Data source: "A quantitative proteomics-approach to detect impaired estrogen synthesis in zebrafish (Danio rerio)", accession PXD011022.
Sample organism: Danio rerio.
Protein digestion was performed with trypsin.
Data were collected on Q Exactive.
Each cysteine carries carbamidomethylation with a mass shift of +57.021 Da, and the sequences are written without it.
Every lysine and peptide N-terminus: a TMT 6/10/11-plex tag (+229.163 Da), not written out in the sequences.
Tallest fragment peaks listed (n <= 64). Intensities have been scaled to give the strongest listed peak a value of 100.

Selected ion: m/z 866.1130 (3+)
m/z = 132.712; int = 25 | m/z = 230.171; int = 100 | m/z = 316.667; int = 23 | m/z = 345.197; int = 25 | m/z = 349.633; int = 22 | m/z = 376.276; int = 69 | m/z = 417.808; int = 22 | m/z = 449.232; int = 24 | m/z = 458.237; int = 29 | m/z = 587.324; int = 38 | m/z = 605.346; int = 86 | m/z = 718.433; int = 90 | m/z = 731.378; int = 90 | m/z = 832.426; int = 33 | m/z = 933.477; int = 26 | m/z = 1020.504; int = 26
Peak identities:
- y1 +K, 376.276
- y3 +ND, 605.346
- y4 +L, 718.433
- b1 +D, 345.197
- b3 +LE, 587.324
- b5 +SG, 731.378
- b6 +T, 832.426
- b7 +T, 933.477
- b8 +S, 1020.504
- whole tag, 230.171
Potential peptides:
1. DLESGTTSSTQIGDGSILNDK (prob. 90%)
Mods: only the fixed ones; Error: -4.2 ppm; Matched intensity: 80%; Bonds covered: 9 of 20; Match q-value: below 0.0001; Protein match: Ras-related protein Rab-36 (rab36, A0PJQ5); Neutral mass: 2595.317 Da; Order not shown by the fragments: L2-E3, S4-G5, S9-I17, N19-D20